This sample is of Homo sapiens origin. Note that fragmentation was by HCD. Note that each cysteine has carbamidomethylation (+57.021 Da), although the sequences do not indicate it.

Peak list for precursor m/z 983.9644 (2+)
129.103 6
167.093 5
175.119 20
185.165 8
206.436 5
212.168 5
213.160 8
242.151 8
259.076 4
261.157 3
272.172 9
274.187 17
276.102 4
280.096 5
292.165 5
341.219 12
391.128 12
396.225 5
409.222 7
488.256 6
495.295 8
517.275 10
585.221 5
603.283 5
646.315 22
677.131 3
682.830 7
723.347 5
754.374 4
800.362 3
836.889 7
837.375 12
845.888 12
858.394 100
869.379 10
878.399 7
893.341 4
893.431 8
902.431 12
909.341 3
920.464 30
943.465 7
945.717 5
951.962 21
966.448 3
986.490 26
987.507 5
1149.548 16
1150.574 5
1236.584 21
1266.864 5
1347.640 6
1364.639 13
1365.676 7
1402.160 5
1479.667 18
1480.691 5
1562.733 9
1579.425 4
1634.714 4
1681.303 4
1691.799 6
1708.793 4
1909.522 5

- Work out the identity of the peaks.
  175.119 -> y1, 185.165 -> a2, 213.160 -> b2, 242.151 -> int(LQ), 274.187 -> y2, 276.102 -> int(QM(+15.99)), 292.165 -> int(YK), 341.219 -> b3, 391.128 -> int(QM(+15.99)D), 488.256 -> b4, 517.275 -> y4, 603.283 -> b5, 646.315 -> y5, 682.830 -> y11++, 754.374 -> b7-CH4SO, 800.362 -> b7-H2O, 858.394 -> y7, 869.379 -> y14-NH3++, 951.962 -> prec-CH4SO++, 986.490 -> y8, 1149.548 -> y9, 1236.584 -> y10, 1364.639 -> y11, 1479.667 -> y12

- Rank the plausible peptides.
  1) VLQM(+15.99)DQSYKPDENEVR [99%]